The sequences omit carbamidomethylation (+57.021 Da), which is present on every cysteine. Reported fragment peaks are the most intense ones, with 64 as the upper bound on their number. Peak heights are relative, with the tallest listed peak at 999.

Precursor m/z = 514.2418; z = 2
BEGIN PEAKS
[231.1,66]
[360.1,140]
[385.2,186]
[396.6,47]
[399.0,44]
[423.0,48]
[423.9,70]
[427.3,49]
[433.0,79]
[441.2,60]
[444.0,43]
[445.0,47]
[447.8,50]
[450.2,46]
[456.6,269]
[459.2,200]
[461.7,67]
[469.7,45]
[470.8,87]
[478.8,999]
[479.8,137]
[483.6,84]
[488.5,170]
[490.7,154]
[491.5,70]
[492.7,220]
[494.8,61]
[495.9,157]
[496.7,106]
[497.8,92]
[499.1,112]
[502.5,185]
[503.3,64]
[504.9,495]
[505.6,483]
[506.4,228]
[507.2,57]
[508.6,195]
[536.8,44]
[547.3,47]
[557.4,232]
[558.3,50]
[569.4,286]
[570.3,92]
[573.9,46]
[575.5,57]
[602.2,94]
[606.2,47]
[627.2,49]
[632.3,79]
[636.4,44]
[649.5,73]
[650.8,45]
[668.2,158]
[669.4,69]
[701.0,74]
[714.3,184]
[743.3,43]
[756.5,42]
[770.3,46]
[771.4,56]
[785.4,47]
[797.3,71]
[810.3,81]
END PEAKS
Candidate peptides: {"DDEVFFGAK": "99%"}
PTMs: none
Formula: C47H66N10O16
Theoretical neutral mass: 1026.4658 Da
Share of listed intensity explained: 25%
Backbone bonds with an ion: 6 of 8
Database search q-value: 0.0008
Neutral mass: 1026.469 Da
What each peak is:
mz,ion
231.1,b(2)
360.1,b(3)
441.2,b(4)-H2O
456.6,y(8)++
459.2,b(4)
504.9,precursor-H2O++
569.4,y(5)
570.3,y(5) iso1
606.2,b(5)
668.2,y(6)
797.3,y(7)
810.3,b(7)

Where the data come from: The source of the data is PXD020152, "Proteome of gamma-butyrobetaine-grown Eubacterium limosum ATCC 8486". Taxon: Eubacterium limosum. Sample details: strain: ATCC 8486; genome: CP019962.1; material: cells; treatment: gamma-butyrobetaine as growth substrate; dose: 50 mM; medium: defined anaerobic low salt medium. Digested with trypsin. The instrument was Orbitrap Fusion. Fragments were measured at unit resolution, so match them within 0.5 m/z.